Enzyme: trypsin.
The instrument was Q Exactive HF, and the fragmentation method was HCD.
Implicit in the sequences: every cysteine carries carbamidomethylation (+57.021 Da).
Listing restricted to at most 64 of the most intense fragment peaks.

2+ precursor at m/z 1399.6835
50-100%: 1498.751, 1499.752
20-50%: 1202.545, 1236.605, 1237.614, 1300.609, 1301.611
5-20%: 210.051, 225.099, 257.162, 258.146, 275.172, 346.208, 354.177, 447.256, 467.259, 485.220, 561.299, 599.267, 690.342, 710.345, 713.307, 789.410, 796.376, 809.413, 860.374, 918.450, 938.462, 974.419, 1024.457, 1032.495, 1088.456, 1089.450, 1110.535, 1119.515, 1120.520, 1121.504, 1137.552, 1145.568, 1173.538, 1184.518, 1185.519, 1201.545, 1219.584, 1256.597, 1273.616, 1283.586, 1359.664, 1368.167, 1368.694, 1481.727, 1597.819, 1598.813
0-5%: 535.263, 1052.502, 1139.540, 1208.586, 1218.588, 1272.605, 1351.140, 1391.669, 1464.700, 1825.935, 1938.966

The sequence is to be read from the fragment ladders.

The precursor appears at m/z 1399.6835 with charge 2+; its neutral mass is 2797.352 Da.

y series, read from the C-terminus, starting from water plus a proton (19.018):
y2 275.172: +256.154 = possibly K + Q (order not shown)
y3 346.208: +71.036 = A
y4 447.256: +101.048 = T
y5 561.299: +114.043 = N
y6 690.342: +129.043 = E
y7 789.410: +99.068 = V
y8 918.450: +129.040 = E
y9 1032.495: +114.045 = N
y10 1145.568: +113.073 = L/I
y? 1498.751: +353.183 = residues left unassigned
y? 1597.819: +99.068 = V
From the end of the y ladder to the whole peptide (MH+): 1200.54 = residues left unassigned

b series, read from the N-terminus, starting from a proton (1.007):
b2 225.099: +224.092 = possibly H + S (order not shown)
b4 485.220: +260.121 = possibly L/I + M(+15.99), or P + Y (order not shown)
b5 599.267: +114.047 = N
b6 713.307: +114.040 = N
b7 860.374: +147.067 = F
b8 974.419: +114.045 = N
b9 1088.456: +114.037 = N
b10 1201.545: +113.089 = L/I
b11 1300.609: +99.064 = V

These steps get as far as [gap 224.092][gap 260.121]NNFNNLV[gap 353.183]LNEVENTA[gap 256.154], leaving the gaps open. Each L may be isoleucine.

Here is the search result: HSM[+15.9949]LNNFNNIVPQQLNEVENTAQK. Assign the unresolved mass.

Gap 224.092 -> HS (224.091)
Gap 260.121 -> M[+15.9949]L (260.119)
Gap 353.183 -> PQQ (353.170)
Gap 256.154 -> QK (256.154)
Whole peptide: calculated 2797.345 Da, measured 2797.352.

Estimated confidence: near certain, 99%
Interpreted peaks: y13 isotope at 1499.752, y13 at 1498.751, b11 isotope at 1301.611, b11 at 1300.609, b11-CH4SO isotope at 1237.614, b11-CH4SO at 1236.605, b10 isotope at 1202.545, y14 isotope at 1598.813, b10 at 1201.545, y13-NH3 at 1481.727, y6 at 690.342, y9 at 1032.495, y5 at 561.299, y3 at 346.208, y14 at 1597.819, b11-NH3 at 1283.586, y4 at 447.256, y8 at 918.450, internal-PQQ at 354.177, b4 at 485.220, y7 at 789.410, y2 at 275.172, b2 at 225.099, b10-NH3 isotope at 1185.519, b9 isotope at 1089.450, y10 at 1145.568, y2-NH3 at 258.146, b6 at 713.307, b8 at 974.419, b9 at 1088.456, b7 at 860.374, b7-CH4SO at 796.376, internal-PQQLNE at 710.345, b9-CH4SO at 1024.457, y2-H2O at 257.162, b19-H2O^2 at 1110.535, b10-NH3 at 1184.518, b5 at 599.267, y11-NH3 at 1256.597, internal-PQQL at 467.259, y17 at 1938.966, b5-CH4SO at 535.263